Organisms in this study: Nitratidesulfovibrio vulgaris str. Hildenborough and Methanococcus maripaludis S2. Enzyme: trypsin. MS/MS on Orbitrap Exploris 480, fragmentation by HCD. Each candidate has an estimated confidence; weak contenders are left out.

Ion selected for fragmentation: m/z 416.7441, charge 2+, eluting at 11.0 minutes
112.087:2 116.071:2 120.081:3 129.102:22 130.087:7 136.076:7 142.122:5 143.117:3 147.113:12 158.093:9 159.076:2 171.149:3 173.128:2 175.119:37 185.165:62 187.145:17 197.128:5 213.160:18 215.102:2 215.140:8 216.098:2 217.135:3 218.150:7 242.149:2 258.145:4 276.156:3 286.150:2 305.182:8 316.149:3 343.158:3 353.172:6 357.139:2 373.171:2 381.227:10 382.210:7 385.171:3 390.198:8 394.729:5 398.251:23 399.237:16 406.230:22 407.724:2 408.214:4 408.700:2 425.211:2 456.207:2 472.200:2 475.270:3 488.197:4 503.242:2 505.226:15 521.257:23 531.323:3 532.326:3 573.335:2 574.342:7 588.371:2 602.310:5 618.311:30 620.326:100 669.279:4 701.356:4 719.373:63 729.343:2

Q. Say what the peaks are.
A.
147.113: y1
218.150: y2
305.182: y3
406.230: y4
521.257: y5
620.326: y6
213.160: b2
129.102: y1-H2O
130.087: y1-NH3
503.242: y5-H2O
602.310: y6-H2O
185.165: a2
159.076: int. SA
215.102: int. VD
316.149: int. VDT

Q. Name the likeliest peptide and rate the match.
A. IVVDTSAK
How sure: 0.99

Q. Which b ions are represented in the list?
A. b2.